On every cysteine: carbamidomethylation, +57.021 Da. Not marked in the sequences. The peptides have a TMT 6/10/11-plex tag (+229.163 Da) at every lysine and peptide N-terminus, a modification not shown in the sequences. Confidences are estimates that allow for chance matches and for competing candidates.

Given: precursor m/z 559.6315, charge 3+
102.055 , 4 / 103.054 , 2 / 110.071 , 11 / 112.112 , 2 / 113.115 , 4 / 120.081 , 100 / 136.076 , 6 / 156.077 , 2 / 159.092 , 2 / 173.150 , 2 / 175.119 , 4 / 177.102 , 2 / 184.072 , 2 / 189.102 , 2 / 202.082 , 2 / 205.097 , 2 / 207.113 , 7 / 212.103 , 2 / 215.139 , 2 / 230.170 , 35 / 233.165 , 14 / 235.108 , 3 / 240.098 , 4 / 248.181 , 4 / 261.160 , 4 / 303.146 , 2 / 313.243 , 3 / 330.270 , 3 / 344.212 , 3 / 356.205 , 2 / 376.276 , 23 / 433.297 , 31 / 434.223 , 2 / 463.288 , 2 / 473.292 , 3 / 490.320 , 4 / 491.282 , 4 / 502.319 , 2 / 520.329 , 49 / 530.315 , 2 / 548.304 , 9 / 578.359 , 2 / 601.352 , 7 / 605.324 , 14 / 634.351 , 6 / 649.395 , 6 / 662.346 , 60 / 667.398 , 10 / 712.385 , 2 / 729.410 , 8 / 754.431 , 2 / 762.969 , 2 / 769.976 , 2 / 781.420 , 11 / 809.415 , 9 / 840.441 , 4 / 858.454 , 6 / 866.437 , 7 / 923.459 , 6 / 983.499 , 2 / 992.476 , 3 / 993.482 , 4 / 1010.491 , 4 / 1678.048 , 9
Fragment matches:
F immonium	120.08
b6	662.35
y3	520.33
whole tag	230.17
y2	433.30
y1	376.28
b5	605.32
a7	781.42
y4	667.40
b4	548.30
b7	809.42
internal-SF-CO	207.11
b8	866.44
a6	634.35
b9	923.46
b3	491.28
b10	1010.49
internal-SF	235.11
b2	344.21
b10-H2O	992.48
internal-GGS-H2O	184.07
internal-GF	205.10
y5	754.43
internal-GF-CO	177.10
a3	463.29
internal-GGS	202.08
y3-H2O	502.32
Putative peptide: GGFGGGFGGSFSGK
Reliability: 0.99
Modifications: only the fixed ones
Error: +0.2 ppm
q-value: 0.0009
From protein: Keratin, type II cytoskeletal 4 (KRT4, P19013)
Protein's organism: Homo sapiens
Neutral mass: 1675.873 Da
Specificity: one end was not made by the enzyme

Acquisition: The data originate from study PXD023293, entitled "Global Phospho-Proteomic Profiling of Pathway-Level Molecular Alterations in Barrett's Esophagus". In terms of species, the sample is from Homo sapiens. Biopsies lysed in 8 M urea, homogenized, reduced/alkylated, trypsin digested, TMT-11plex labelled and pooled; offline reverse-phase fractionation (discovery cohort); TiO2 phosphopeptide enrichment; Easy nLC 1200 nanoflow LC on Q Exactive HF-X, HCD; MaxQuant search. Recorded for this sample: material: esophageal biopsy; multiplexed: Barrett's esophagus, paired adjacent normal and non-Barrett's control biopsies. Peptides were produced with trypsin as the protease. Mass spectrometer used: Q Exactive HF-X. Peaks come from MaxQuant's processed lists, in which most multiply charged fragments are given as 1+.